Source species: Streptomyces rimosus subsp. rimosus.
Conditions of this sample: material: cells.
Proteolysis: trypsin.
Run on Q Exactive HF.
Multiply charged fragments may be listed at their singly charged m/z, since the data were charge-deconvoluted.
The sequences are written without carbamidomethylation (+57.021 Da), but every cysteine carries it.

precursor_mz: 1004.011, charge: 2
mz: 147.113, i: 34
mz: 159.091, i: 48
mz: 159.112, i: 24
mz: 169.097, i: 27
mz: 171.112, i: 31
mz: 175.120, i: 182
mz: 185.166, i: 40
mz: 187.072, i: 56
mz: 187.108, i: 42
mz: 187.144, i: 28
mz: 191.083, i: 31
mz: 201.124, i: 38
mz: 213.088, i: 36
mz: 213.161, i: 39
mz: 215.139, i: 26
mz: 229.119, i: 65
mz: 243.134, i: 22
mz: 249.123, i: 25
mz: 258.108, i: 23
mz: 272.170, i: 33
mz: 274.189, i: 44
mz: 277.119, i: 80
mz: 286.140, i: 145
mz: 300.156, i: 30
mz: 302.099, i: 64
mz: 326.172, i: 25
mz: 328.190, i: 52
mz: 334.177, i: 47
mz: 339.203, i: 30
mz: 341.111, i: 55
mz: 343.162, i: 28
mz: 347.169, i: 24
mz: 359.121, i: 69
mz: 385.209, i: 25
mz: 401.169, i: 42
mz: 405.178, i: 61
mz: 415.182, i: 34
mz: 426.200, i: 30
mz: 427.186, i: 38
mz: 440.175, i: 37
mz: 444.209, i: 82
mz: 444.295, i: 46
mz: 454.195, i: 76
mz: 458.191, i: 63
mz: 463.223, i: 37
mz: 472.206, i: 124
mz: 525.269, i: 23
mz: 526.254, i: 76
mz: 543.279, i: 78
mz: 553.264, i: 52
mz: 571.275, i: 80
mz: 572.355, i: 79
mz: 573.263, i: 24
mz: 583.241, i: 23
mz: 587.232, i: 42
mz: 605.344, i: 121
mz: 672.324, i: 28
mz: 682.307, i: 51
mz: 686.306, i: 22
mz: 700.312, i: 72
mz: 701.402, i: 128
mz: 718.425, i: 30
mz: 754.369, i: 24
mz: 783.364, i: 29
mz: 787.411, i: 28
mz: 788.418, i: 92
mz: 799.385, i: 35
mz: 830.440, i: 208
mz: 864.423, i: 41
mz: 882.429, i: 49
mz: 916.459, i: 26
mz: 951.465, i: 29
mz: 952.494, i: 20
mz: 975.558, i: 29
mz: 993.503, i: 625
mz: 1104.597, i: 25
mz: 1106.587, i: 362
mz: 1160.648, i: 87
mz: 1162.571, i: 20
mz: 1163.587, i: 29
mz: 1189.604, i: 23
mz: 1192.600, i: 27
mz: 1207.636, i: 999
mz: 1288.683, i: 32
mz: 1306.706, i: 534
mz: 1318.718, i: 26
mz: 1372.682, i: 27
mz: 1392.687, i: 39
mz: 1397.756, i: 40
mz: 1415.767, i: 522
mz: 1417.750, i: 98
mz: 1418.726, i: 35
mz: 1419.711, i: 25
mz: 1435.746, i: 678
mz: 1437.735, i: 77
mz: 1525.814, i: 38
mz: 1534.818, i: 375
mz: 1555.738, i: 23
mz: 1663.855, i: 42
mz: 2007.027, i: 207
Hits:
#1 LGDGEVEVTLYEEQAVVR isolated at M+1 (high, 90%)
Formula: C87H140N22O32
Bond coverage: 15 of 17
Measured neutral mass: 2006.007 Da (M+1 peak)
Order taken from the database: L1-G2, A15-V16
Peak annotations:
175.120,y1
274.189,y2
444.295,y4
572.355,y5
701.402,y6
830.440,y7
993.503,y8
1106.587,y9
1207.636,y10
1306.706,y11
1435.746,y12
1534.818,y13
1663.855,y14
171.112,b2
286.140,b3
343.162,b4
472.206,b5
571.275,b6
700.312,b7
799.385,b8
1288.683,y11-H2O
1418.726,y12-NH3
454.195,b5-H2O
553.264,b6-H2O
682.307,b7-H2O
882.429,b9-H2O
444.209,a5
543.279,a6
672.324,a7
187.072,GE internal
187.144,TL-CO internal
201.124,VT internal
215.139,TL internal
229.119,EV internal
258.108,EQ internal
302.099,DGE internal
328.190,VEV internal
359.121,GDGE internal
401.169,DGEV internal
415.182,GEVE internal
458.191,EEQA internal